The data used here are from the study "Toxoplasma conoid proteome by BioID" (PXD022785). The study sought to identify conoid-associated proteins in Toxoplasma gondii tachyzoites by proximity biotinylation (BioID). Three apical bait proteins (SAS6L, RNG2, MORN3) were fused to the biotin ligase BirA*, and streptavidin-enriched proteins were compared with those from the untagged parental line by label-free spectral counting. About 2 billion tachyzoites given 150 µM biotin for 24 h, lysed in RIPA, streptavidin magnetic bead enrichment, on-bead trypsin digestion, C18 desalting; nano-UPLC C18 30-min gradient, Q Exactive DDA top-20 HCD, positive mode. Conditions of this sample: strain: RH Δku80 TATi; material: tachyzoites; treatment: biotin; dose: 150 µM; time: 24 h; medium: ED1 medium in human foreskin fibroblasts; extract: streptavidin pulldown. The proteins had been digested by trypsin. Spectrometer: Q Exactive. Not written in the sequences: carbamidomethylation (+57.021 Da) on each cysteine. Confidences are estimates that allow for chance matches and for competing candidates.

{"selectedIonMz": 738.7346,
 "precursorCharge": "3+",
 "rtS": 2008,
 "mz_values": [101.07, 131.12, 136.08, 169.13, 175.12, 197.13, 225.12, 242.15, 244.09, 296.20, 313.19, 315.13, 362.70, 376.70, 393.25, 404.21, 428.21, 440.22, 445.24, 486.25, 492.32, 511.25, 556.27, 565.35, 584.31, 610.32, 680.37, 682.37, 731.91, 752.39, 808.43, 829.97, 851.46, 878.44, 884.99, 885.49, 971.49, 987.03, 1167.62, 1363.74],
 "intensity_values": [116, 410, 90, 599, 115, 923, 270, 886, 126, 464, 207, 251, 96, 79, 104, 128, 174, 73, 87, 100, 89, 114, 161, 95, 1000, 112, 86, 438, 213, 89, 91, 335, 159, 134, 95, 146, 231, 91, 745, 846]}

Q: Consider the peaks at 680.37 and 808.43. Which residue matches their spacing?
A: They sit 128.06 apart, and that matches glutamine (Q) (residue mass 128.06).

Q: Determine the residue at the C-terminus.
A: It is arginine (R).

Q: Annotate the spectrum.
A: 175.12 y1, 565.35 y4, 680.37 y5, 808.43 y6, 971.49 y7, 486.25 y7++, 1167.62 y9, 584.31 y9++, 1363.74 y11, 682.37 y11++, 731.91 y12++, 829.97 y14++, 987.03 y17++, 242.15 b2, 313.19 b3, 428.21 b4, 556.27 b5, 752.39 b7, 851.46 b8, 884.99 y15-H2O++, 885.49 y15-NH3++, 225.12 b2-NH3, 169.13 internal-PV-CO, 197.13 internal-PV, 244.09 internal-DQ, 296.20 internal-PVV, 315.13 internal-QAD, 393.25 internal-PVVP, 440.22 internal-DQPV, 492.32 internal-PVVPV, 101.07 imm Q, 136.08 imm Y

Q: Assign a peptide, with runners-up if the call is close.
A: LQADQPVVPVPVYQDVYKR
How sure: 0.99

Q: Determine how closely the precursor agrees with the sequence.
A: Computed m/z 738.7354, giving -1.1 ppm error.